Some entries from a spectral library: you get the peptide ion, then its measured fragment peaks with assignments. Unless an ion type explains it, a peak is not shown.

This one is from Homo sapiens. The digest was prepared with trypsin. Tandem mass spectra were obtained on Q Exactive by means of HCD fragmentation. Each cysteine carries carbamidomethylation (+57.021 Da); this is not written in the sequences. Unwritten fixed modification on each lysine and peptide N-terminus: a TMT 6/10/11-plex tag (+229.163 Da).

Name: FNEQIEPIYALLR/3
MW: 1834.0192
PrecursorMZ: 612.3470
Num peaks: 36
120.08 102 Imm-F
136.08 100 Imm-Y
175.12 248 y(1)
183.15 356 PI-CO internal
211.14 198 PI internal
230.17 262 tag ion
235.11 103 YA internal
271.18 74 y(2)-NH3
288.20 57 y(2)
348.19 105 IYA internal
349.24 71 a(1)
374.21 130 PIY internal
377.24 261 b(1)
384.26 48 y(3)-NH3
401.29 94 y(3)
445.24 193 PIYA internal
463.29 72 a(2)
472.32 184 y(4)
491.28 570 b(2)
558.33 40 PIYAL internal
592.33 190 a(3)
602.32 50 b(3)-H2O
618.36 39 y(5)-NH3
620.32 623 b(3)
635.39 472 y(5)
720.39 260 a(4)
748.38 999 b(4)
748.47 165 y(6)
828.50 51 y(7)-NH3
833.47 52 a(5)
845.52 916 y(7)
861.47 147 b(5)
956.56 84 y(8)-H2O
974.57 158 y(8)
990.51 100 b(6)
1087.65 50 y(9)
P(correct): 0.99

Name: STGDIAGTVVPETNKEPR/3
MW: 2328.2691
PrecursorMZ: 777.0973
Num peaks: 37
175.12 107 y(1)
230.17 380 tag ion
255.14 24 y(2)-NH3
272.17 499 y(2)
289.21 52 a(1)
317.20 90 b(1)
418.25 30 b(2)
475.27 59 b(3)
487.28 104 y(6)++
590.30 699 b(4)
600.33 411 y(8)++
649.86 119 y(9)++
702.39 21 ETNK internal
703.38 423 b(5)
746.42 23 a(6)
771.09 56 p-H2O+++
774.42 207 b(6)
799.45 49 PETNK internal
831.44 221 b(7)
855.48 21 y(5)-NH3
870.49 53 y(14)++
904.49 47 a(8)
914.47 265 b(8)-H2O
928.50 195 PETNKE internal
932.49 360 b(8)
973.56 95 y(6)
1013.55 74 b(9)-H2O
1029.56 68 b(16)++
1031.56 171 b(9)
1102.61 28 y(7)
1130.62 91 b(10)
1181.65 24 y(8)-H2O
1182.62 115 y(8)-NH3
1199.66 999 y(8)
1298.73 163 y(9)
1397.79 52 y(10)
1555.86 62 y(12)
P(correct): 0.99

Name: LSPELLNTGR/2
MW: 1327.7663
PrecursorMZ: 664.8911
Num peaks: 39
157.11 20 y(1)-H2O
158.09 140 y(1)-NH3
175.12 247 y(1)
198.09 19 NT-H2O internal
199.11 20 PE-CO internal
215.11 36 y(2)-NH3
216.10 41 NT internal
227.10 105 PE internal
228.13 51 LN internal
230.17 999 tag ion
232.14 60 y(2)
314.14 67 SPE internal
315.26 325 a(1)
316.16 48 y(3)-NH3
333.19 51 y(3)
340.19 117 PEL internal
343.25 392 b(1)
402.29 113 a(2)
412.28 20 b(2)-H2O
427.22 68 SPEL internal
430.21 105 y(4)-NH3
430.29 377 b(2)
447.23 71 y(4)
453.27 36 PELL internal
560.32 63 y(5)
628.39 57 a(4)
655.88 43 p-H2O++
656.38 505 b(4)
673.40 241 y(6)
741.47 82 a(5)
769.47 412 b(5)
802.44 48 y(7)
854.56 39 a(6)
882.47 34 y(8)-NH3
882.55 171 b(6)
899.49 413 y(8)
969.51 19 y(9)-NH3
986.53 445 y(9)
996.59 80 b(7)
P(correct): 0.99

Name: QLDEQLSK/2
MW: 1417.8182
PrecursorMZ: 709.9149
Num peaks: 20
230.17 999 tag ion
258.11 19 EQ internal
330.23 296 a(1)
358.23 618 b(1)
376.28 291 y(1)
443.32 61 a(2)
463.31 375 y(2)
471.31 230 b(2)
576.39 191 y(3)
586.34 586 b(3)
687.39 31 a(4)
700.91 77 p-H2O++
701.40 129 p-NH3++
704.45 122 y(4)
715.38 266 b(4)
833.49 327 y(5)
843.44 284 b(5)
948.52 188 y(6)
956.53 182 b(6)
1061.61 215 y(7)
P(correct): 0.99